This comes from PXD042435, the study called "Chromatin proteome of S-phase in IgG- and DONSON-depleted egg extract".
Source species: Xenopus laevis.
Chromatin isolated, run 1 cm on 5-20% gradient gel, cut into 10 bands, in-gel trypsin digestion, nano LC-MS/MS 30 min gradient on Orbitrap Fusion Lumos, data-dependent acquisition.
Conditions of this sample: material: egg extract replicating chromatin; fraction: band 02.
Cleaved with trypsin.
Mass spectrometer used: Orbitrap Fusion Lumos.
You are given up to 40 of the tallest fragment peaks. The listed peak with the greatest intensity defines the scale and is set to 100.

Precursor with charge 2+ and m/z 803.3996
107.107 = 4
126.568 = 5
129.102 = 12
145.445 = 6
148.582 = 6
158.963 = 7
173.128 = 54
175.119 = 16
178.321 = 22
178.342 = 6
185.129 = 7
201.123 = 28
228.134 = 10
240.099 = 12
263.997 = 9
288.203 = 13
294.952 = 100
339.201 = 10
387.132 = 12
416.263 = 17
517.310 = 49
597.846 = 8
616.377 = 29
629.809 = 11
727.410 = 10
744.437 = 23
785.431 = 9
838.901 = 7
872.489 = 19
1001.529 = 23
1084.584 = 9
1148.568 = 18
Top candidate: TVEQM(ox)EQQVTQLR - confident
Modified residues: oxidation on M5; Formula: C65H112N20O25S; Theoretical neutral mass: 1604.7828 Da; Share of listed intensity explained: 56%; Bond coverage: 10 of 12; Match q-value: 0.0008; Observed mass: 1604.785 Da; Residues whose order the peaks leave open: T1-V2, E3-Q4
Fragment ions:
107.107 = 4 (?)
126.568 = 5 (?)
129.102 = 12 (?)
145.445 = 6 (?)
148.582 = 6 (?)
158.963 = 7 (?)
173.128 = 54 (a(2))
175.119 = 16 (y(1))
178.321 = 22 (?)
178.342 = 6 (?)
185.129 = 7 (?)
201.123 = 28 (b(2))
228.134 = 10 (int. QV)
240.099 = 12 (?)
263.997 = 9 (?)
288.203 = 13 (y(2))
294.952 = 100 (?)
339.201 = 10 (?)
387.132 = 12 (?)
416.263 = 17 (y(3))
517.310 = 49 (y(4))
597.846 = 8 (?)
616.377 = 29 (y(5))
629.809 = 11 (y(10)-H2O++)
727.410 = 10 (y(6)-NH3)
744.437 = 23 (y(6))
785.431 = 9 (?)
838.901 = 7 (?)
872.489 = 19 (y(7))
1001.529 = 23 (y(8))
1084.584 = 9 (?)
1148.568 = 18 (y(9))